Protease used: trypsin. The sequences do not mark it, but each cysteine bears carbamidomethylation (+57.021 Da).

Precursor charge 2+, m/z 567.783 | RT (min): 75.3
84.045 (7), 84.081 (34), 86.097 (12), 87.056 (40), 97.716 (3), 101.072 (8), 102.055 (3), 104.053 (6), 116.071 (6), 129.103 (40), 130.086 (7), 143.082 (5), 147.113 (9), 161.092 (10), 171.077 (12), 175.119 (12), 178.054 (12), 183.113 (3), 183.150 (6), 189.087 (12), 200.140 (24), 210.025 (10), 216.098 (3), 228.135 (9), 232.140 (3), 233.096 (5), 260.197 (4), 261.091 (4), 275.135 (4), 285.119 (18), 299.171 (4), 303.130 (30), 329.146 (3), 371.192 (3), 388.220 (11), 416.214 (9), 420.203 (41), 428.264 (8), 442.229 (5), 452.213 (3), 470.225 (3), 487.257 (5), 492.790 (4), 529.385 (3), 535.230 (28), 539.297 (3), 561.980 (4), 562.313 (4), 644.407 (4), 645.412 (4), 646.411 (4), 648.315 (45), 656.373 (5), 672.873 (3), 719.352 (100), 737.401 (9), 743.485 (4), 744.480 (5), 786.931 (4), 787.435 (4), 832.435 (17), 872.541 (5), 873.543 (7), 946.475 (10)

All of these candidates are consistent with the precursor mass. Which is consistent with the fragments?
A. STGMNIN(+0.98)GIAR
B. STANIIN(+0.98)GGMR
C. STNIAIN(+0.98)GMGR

Answer: C

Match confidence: confident
Ion assignments: y7 at 719.352 | y6 at 648.315 | y4 at 420.203 | Imm-N at 87.056 | b3 at 303.130 | y5 at 535.230 | NI-CO internal at 200.140 | b3-H2O at 285.119 | y8 at 832.435 | b2 at 189.087 | Imm-L/I at 86.097 | b2-H2O at 171.077 | y1 at 175.119 | a4 at 388.220 | y9 at 946.475 | a2 at 161.092 | NI internal at 228.135 | b4 at 416.214 | Imm-M at 104.053 | b5 at 487.257 | NIA internal at 299.171 | a3 at 275.135 | TN internal at 216.098 | y2 at 232.140 | b5-NH3 at 470.225